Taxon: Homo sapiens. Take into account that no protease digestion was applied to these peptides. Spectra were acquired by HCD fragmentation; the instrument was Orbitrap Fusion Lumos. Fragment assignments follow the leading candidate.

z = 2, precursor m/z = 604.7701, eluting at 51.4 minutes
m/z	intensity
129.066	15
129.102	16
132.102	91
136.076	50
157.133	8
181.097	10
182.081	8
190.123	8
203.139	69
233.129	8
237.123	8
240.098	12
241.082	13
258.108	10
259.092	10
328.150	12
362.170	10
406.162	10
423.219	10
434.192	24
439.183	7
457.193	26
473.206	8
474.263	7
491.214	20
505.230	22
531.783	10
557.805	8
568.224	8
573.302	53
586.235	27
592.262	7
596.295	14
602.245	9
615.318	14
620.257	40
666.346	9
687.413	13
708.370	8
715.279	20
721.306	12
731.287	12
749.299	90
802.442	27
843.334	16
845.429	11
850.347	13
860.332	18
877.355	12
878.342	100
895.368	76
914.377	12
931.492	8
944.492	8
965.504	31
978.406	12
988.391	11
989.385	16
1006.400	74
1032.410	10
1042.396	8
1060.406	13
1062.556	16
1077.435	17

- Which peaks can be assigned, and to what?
  132.102 y1 | 136.076 Imm-Y | 203.139 y2 | 233.129 a2 | 240.098 internal-EQ-H2O | 241.082 internal-EE-H2O | 258.108 internal-EQ | 259.092 internal-EE | 328.150 internal-PTE | 362.170 b3 | 457.193 internal-PTEE | 473.206 b4-H2O | 491.214 b4 | 586.235 internal-PTEEE | 592.262 a5 | 602.245 b5-H2O | 620.257 b5 | 715.279 internal-PTEEEE | 721.306 a6 | 731.287 b6-H2O | 749.299 b6 | 850.347 a7 | 860.332 b7-H2O | 878.342 b7 | 978.406 a8 | 988.391 b8-H2O | 1006.400 b8 | 1060.406 b9-NH3 | 1077.435 b9

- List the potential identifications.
  YPTEEEEQAL, probability 0.95

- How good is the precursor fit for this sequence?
  +1.0 ppm, based on a calculated m/z of 604.7695.